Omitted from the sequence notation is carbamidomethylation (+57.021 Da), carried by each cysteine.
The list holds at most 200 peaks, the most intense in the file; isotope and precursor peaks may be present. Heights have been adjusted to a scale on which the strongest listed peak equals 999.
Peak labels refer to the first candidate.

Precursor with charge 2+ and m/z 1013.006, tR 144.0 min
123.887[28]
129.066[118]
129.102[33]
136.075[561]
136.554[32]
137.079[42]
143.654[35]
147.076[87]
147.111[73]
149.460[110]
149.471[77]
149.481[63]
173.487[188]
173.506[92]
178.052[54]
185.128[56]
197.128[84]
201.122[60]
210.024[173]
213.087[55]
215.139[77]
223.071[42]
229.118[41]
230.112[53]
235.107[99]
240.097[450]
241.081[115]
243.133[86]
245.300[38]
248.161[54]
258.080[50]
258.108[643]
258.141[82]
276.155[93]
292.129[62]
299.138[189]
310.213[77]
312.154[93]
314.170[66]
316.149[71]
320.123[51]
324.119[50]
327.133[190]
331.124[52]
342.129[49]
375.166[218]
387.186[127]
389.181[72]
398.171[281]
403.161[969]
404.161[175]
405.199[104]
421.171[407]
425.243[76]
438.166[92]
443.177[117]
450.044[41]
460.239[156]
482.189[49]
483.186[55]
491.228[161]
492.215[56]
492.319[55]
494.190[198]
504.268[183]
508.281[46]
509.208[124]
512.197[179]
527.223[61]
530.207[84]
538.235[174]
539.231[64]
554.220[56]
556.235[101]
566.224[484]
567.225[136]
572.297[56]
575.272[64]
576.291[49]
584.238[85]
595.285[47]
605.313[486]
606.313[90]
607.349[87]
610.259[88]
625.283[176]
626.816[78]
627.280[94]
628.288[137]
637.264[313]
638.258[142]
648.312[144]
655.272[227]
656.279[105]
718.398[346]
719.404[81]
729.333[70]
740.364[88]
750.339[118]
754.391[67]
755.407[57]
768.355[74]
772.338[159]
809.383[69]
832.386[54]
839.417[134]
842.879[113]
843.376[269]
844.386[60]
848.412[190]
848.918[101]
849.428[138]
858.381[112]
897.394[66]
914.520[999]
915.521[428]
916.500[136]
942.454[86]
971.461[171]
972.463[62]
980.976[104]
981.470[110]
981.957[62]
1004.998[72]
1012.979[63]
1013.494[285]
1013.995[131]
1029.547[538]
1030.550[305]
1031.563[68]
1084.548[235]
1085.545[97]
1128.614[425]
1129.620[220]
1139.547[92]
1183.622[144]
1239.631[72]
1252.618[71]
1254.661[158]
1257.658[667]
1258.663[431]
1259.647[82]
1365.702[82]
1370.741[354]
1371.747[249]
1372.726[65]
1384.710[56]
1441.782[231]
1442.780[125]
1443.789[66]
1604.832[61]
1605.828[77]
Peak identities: 129.102 y1-H2O+; 136.075 Imm-Y; 137.079 Imm-Y iso1; 147.111 y1+; 185.128 internal AI; 197.128 internal PV; 201.122 internal TV; 213.087 internal DP; 215.139 internal LT; 229.118 internal EV; 230.112 a2+; 235.107 internal YA; 240.097 b2-H2O+; 241.081 b2-NH3+; 243.133 internal IE; 258.108 b2+; 258.141 y2-H2O+; 276.155 y2+; 292.129 internal QY; 299.138 internal YY-CO; 310.213 internal PVL; 312.154 internal VDP; 314.170 internal AIE; 327.133 internal YY; 387.186 y3-H2O+; 398.171 internal YYA; 403.161 b3-H2O+; 404.161 b3-H2O+ iso1; 405.199 y3+; 421.171 b3+; 504.268 y4+; 566.224 b4-H2O+; 567.225 b4-H2O+ iso1; 584.238 b4+; 605.313 y5+; 606.313 y5+ iso1; 627.280 a5+; 637.264 b5-H2O+; 655.272 b5+; 656.279 b5+ iso1; 718.398 y6+; 719.404 y6+ iso1; 740.364 a6+; 750.339 b6-H2O+; 768.355 b6+; 897.394 b7+; 914.520 y8+; 915.521 y8+ iso1; 1029.547 y9+; 1030.550 y9+ iso1; 1128.614 y10+; 1129.620 y10+ iso1; 1257.658 y11+; 1258.663 y11+ iso1; 1370.741 y12+; 1371.747 y12+ iso1; 1441.782 y13+; 1442.780 y13+ iso1; 1443.789 y13+ iso2; 1604.832 y14+; 1605.828 y14+ iso1
Peptide: EQYYAIEVDPVLTVEEK
Certainty: almost certain
Mods: none
Formula: C92H141N19O32
Explained intensity: 60%
Cleavages seen: 14 of 16
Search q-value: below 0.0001
Stretches of unproven order: E1-Q2, P10-V11

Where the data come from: The sample derives from Mus musculus. Protein cleavage by trypsin. Peptides were fragmented with HCD and the spectra were recorded on Orbitrap Fusion Lumos.